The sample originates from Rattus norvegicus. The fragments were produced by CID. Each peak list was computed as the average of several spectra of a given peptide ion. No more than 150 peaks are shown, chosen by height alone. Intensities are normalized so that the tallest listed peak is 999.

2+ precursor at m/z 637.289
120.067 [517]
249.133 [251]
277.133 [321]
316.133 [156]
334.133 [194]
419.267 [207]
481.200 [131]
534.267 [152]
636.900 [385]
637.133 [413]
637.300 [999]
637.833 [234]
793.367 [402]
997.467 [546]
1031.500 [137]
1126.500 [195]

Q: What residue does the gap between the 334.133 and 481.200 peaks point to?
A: Delta = 147.067; match: phenylalanine (F) (residue mass 147.068).

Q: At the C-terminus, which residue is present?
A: R = arginine.

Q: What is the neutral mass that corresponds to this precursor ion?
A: 1272.563 Da = 2 × (m/z − 1.00728).

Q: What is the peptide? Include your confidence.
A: FEGFC[Carbamidomethyl]VDMLR [almost certain]

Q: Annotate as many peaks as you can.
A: y4+ at 534.267; y6+ at 793.367; y8+ at 997.467; y9+ at 1126.500; b3+ at 334.133; b4+ at 481.200; b3-H2O+ at 316.133; a2+ at 249.133

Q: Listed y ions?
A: y4, y6, y8 and y9.

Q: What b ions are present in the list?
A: b3 and b4.

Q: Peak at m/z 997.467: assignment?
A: For m/z 997.467, the assignment is y8+: the last 8 residues (GFCVDMLR), charge 1+.